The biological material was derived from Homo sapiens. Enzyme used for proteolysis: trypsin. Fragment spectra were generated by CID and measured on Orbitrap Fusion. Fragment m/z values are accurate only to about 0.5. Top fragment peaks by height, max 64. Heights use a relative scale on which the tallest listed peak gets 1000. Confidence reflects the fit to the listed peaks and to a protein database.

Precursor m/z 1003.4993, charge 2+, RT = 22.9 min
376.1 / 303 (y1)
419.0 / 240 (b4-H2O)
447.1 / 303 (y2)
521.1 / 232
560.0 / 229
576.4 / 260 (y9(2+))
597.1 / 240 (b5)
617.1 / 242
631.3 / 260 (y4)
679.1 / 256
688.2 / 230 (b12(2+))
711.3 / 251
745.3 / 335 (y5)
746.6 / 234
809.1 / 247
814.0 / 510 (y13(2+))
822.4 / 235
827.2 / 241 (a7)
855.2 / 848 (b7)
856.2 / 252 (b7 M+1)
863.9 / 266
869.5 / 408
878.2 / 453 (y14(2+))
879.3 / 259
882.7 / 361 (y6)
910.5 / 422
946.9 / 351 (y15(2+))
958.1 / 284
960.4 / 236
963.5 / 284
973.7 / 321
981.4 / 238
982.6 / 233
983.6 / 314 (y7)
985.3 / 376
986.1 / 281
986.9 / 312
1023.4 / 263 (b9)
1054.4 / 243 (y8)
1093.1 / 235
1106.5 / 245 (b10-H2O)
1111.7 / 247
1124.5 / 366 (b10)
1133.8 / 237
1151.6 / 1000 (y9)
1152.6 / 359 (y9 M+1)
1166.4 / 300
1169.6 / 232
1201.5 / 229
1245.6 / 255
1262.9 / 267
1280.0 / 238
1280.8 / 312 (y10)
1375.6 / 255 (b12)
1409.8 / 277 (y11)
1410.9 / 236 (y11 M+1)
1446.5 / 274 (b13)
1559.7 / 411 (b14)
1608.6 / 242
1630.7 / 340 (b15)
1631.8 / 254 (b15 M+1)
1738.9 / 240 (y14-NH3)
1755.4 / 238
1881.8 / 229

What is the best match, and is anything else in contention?
IHEGC[Carbamidomethyl]EEPATHNALAK[TMT6plex]
Conf.: confident, 99%
Close rivals: none found

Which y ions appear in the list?
y1, y2, y4, y5, y6, y7, y8, y9, y10, y11, y13, y14 and y15.

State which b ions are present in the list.
b5, b7, b9, b10, b12, b13, b14 and b15.

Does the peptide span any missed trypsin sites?
Count: 0.